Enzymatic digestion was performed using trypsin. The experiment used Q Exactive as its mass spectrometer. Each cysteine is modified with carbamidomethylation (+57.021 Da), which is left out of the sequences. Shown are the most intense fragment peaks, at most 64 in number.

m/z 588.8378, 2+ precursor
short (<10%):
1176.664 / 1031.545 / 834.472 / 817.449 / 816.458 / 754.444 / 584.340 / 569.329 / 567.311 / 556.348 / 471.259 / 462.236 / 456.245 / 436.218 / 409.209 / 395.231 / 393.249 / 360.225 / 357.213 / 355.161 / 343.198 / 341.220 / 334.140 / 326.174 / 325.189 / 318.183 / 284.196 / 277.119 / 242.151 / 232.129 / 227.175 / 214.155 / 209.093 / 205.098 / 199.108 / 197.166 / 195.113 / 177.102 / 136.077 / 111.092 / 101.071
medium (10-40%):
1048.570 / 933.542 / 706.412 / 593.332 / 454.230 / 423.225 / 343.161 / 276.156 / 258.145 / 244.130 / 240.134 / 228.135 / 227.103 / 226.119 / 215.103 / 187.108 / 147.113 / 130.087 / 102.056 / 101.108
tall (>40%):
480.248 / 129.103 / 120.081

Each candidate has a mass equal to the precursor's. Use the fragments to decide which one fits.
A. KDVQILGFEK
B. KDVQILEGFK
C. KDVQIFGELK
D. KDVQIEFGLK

Choice A (KDVQILGFEK). How many b and y ions match? 14 for A, 11 for B, 10 for C and 10 for D.

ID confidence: confident
Explained peaks:
147.113 y1 +K
276.156 y2 +E
423.225 y3 +F
480.248 y4 +G
593.332 y5 +L
706.412 y6 +I
834.472 y7 +Q
933.542 y8 +V
1048.570 y9 +D
244.130 b2 +KD
343.198 b3 +V
471.259 b4 +Q
584.340 b5 +I
754.444 b7 +LG
129.103 y1-18
130.087 y1-17
258.145 y2-18
462.236 y4-18
816.458 y7-18
817.449 y7-17
1031.545 y9-17
226.119 b2-18
227.103 b2-17
325.189 b3-18
326.174 b3-17
454.230 b4-17
567.311 b5-17
101.108 a1
556.348 a5
1176.664 parent
177.102 internal GF-28
187.108 internal DV-28
205.098 internal GF
214.155 internal QI-28
215.103 internal DV
227.175 internal IL
228.135 internal VQ
242.151 internal QI
277.119 internal FE
284.196 internal ILG
318.183 internal LGF
334.140 internal GFE
341.220 internal VQI
343.161 internal DVQ
456.245 internal DVQI
101.071 immonium Q
102.056 immonium E
120.081 immonium F